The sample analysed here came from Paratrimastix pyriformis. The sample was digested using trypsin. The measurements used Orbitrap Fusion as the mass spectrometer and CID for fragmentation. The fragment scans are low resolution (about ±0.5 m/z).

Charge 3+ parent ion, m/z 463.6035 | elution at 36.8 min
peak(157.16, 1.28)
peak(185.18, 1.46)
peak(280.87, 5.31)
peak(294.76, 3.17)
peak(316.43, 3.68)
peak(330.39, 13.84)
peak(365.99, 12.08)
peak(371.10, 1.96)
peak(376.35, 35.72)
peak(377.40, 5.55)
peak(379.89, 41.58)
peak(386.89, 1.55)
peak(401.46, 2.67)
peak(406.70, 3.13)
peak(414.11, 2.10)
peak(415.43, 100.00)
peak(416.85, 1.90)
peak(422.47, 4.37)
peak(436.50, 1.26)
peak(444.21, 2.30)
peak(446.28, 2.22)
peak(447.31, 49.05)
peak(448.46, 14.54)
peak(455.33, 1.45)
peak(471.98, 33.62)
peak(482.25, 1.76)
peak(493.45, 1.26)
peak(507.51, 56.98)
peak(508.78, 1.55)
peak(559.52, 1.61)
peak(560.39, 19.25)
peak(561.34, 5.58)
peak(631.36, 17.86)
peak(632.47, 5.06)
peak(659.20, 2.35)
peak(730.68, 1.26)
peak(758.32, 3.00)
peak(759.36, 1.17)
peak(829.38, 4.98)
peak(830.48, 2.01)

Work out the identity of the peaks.
- y1, 376.35
- y2, 447.31
- y3, 560.39
- y3++, 280.87
- y4, 631.36
- y4++, 316.43
- y5++, 365.99
- y6++, 401.46
- b5++, 294.76
- b6, 659.20
- b6++, 330.39
- b7, 758.32
- b7++, 379.89
- b8, 829.38
- b8++, 415.43
- b9++, 471.98
- b10++, 507.51
- y1 M+1, 377.40
- y2 M+1, 448.46
- y3 M+1, 561.34
- y4 M+1, 632.47
- b7 M+1, 759.36
- b8 M+1, 830.48

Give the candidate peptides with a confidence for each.
- HNHAQAVALAK(tmt) (firm)